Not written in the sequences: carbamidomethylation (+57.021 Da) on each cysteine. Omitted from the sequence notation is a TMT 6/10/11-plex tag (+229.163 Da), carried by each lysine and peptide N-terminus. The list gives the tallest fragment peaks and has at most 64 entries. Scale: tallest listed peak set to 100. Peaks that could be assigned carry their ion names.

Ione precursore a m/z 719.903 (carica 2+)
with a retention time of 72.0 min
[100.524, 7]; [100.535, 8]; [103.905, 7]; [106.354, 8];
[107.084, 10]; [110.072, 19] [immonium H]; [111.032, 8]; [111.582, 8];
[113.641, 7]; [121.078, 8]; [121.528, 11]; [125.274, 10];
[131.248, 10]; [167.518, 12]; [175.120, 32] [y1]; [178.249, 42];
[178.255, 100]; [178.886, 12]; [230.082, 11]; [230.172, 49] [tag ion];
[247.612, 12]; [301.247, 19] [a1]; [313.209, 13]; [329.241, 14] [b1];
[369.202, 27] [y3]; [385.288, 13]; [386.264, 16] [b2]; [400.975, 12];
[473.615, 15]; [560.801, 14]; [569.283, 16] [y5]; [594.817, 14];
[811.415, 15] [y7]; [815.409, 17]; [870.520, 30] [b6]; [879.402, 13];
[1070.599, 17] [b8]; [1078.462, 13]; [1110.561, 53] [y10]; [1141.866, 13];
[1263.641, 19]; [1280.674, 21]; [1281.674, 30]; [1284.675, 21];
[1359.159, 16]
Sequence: VGLELEAEGHR
Confidence: 99%
Chemical formula: C59[13C]4H104N17[15N]O20; Share of listed intensity explained: 37%; Bonds covered: 6 of 10; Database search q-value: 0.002; Species: Desulfitobacterium hafniense; Precursor neutral mass: 1437.791 Da

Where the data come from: Material from Desulfitobacterium hafniense DCB-2 was analysed. Experimental condition: strain: DCB-2; material: cells; extract: OFF-Gel peptide fraction; fraction: 03. The digest was prepared with trypsin. Which instrument and fragmentation? Orbitrap Fusion Lumos and HCD.